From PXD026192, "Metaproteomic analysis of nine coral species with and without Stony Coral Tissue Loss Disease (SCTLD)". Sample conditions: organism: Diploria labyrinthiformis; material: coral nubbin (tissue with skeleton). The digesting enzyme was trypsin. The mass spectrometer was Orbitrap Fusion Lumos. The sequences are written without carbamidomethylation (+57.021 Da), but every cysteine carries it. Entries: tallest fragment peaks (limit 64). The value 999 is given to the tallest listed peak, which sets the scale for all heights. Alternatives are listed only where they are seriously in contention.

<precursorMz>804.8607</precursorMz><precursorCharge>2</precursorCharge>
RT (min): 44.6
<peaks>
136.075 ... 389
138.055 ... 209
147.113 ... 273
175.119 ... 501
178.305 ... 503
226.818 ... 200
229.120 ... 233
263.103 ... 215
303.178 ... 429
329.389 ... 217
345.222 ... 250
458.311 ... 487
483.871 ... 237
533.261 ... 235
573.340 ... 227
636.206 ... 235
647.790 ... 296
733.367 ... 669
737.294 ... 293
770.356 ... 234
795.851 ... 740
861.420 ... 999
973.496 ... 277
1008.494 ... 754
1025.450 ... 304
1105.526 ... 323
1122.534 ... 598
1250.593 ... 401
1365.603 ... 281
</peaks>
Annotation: {"y_7": 861.42, "y_8": 1008.49, "p-H2O++": 795.85, "y_6": 733.37, "y_9": 1122.53, "y_1": 175.12, "y_4": 458.31, "y_10": 1250.59, "y_9-NH3": 1105.53, "y_11": 1365.60, "y_3": 345.22, "internal DL": 229.12, "y_5": 573.34}
Top candidate: QDDQNFQCDLAVR
How sure: 0.99
Close rivals: none
Modified residues: only the fixed ones
Elemental formula: C65H101N21O25S
Calculated mass: 1607.6998 Da
Precursor mass error: +4.4 ppm
Matched intensity: 59%
Bonds covered: 10 of 12
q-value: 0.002